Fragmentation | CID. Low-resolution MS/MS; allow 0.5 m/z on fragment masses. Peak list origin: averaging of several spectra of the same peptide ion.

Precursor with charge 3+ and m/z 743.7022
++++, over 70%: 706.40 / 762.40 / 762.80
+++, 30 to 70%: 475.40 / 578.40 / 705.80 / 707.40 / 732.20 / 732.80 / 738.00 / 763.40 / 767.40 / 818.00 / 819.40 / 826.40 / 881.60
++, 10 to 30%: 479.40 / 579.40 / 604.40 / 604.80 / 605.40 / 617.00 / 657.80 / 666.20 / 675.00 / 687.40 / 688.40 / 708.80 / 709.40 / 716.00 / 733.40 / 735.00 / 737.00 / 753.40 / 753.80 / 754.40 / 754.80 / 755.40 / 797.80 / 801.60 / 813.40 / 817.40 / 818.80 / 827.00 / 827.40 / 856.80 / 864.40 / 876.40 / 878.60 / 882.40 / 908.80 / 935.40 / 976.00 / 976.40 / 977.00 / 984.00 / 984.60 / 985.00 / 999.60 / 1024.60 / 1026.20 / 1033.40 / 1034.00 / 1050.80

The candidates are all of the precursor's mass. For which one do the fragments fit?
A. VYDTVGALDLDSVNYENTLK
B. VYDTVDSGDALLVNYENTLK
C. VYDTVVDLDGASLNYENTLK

A

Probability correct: 0.99
Peak assignments:
y4	475.40
b4	479.40
b5	578.40
y5	604.40
b13++	675.00
b7-H2O	688.40
y12++	705.80
b14++	732.20
p-H2O+++	738.00
y13++	762.40
y6	767.40
b15++	813.40
b8	819.40
y15++	826.40
y7	881.60
y7 isotope	882.40
y18++	984.00